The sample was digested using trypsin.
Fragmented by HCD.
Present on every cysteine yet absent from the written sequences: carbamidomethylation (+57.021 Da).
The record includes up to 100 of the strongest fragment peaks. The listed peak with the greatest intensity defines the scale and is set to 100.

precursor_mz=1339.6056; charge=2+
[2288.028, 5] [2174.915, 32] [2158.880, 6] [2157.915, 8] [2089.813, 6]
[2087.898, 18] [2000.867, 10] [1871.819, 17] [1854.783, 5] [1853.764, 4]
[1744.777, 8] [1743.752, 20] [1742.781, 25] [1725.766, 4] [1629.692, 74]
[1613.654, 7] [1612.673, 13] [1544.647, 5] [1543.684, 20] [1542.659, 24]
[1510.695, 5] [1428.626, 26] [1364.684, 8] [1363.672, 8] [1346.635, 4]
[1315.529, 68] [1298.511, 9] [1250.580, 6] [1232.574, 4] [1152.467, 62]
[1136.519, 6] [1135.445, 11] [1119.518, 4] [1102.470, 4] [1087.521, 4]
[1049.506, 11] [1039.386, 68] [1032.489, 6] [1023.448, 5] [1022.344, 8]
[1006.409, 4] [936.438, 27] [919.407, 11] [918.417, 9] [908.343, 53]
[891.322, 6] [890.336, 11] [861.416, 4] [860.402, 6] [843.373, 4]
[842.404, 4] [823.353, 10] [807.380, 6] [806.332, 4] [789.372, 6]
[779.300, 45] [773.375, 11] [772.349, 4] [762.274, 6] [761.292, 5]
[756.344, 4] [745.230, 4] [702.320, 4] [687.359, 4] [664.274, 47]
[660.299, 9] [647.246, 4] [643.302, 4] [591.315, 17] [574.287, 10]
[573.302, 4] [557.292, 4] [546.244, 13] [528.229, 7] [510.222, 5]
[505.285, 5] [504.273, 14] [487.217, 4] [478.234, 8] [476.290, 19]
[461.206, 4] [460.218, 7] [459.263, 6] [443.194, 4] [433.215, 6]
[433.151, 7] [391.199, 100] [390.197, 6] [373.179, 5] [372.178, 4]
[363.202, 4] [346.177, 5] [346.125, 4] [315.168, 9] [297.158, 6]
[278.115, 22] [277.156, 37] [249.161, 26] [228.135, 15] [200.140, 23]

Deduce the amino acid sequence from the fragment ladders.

The precursor ion (m/z 1339.6056, charge 2+) has a neutral mass of 2677.197 Da.

Starting from water plus a proton (19.018), the y series reads from the C-terminus:
y? 390.197: +371.179 = a gap (residues unknown)
y? 664.274: +274.077 = maybe C(+57.02) + N; order not shown
y? 779.300: +115.026 = D
y? 908.343: +129.043 = E
y? 1039.386: +131.043 = M
y? 1152.467: +113.081 = L/I
y? 1315.529: +163.062 = Y
y? 1428.626: +113.097 = L/I
y? 1542.659: +114.033 = N
y? 1629.692: +87.033 = S
y? 1742.781: +113.089 = L/I
y? 1871.819: +129.038 = E
y? 2000.867: +129.048 = E
y? 2087.898: +87.031 = S
y? 2174.915: +87.017 = S
From the last y ion up to MH+: 503.29 = a gap (residues unknown)

The b series is read from the N-terminus and starts from a proton (1.007):
b2 277.156: +276.149 = maybe L/I + Y; order not shown
b3 391.199: +114.043 = N
b5 591.315: +200.116 = maybe L/I + S, or T + V; order not shown
b7 807.380: +216.065 = maybe D + T, or E + S; order not shown
b8 936.438: +129.058 = E
b9 1049.506: +113.068 = L/I
b11 1250.580: +201.074 = maybe N + S; order not shown
b12 1363.672: +113.092 = L/I

Joining the ladders at b 391.199 and y 2174.915: 113.10 = L/I

Partial sequence: (276.149 Da)NLSSEELSNLYLMED(274.077 Da)(371.179 Da). Leu and Ile weigh the same, so both are written L.

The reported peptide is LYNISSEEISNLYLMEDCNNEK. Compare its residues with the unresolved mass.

LY weighs 276.147, for the gap of 276.149.
C[Carbamidomethyl]N weighs 274.074, for the gap of 274.077.
NEK weighs 371.180, for the gap of 371.179.
Total: 2677.189 Da calculated, 2677.197 Da from the precursor.

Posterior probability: 0.99
What each peak is: 391.20 = b3 | 1629.69 = y13 | 1315.53 = y10 | 1039.39 = y8 | 1152.47 = y9 | 908.34 = y7 | 664.27 = y5 | 779.30 = y6 | 277.16 = b2 | 2174.92 = y18 | 936.44 = b8 | 1428.63 = y11 | 249.16 = a2 | 1742.78 = y14 | 1542.66 = y12 | 200.14 = int(NI-CO) | 278.12 = int(YN) | 2087.90 = y17 | 1871.82 = y15 | 591.32 = b5 | 228.14 = int(NI) | 1612.67 = y13-NH3 | 1049.51 = b9 | 919.41 = b8-NH3 | 890.34 = y7-H2O | 1135.45 = y9-NH3 | 2000.87 = y16 | 574.29 = b5-NH3 | 315.17 = int(NIS) | 1298.51 = y10-NH3 | 918.42 = b8-H2O | 478.23 = int(YNIS) | 2157.92 = b18-NH3 | 1364.68 = b12+i | 1363.67 = b12 | 1022.34 = y8-NH3 | 297.16 = int(NIS-H2O) | 1032.49 = b9-NH3 | 789.37 = b7-H2O | 807.38 = b7 | 762.27 = y6-NH3 | 891.32 = y7-NH3 | 1250.58 = b11 | 390.20 = y3 | 761.29 = y6-H2O | 1854.78 = y15-NH3 | 2288.03 = y19 | 647.25 = y5-NH3 | 1725.77 = y14-NH3 | 1346.64 = b12-NH3 | 1119.52 = b10-NH3 | 346.13 = int(SEE) | 487.22 = y4-NH3 | 573.30 = b5-H2O | 363.20 = a3 | 372.18 = int(EEI) | 1232.57 = b11-H2O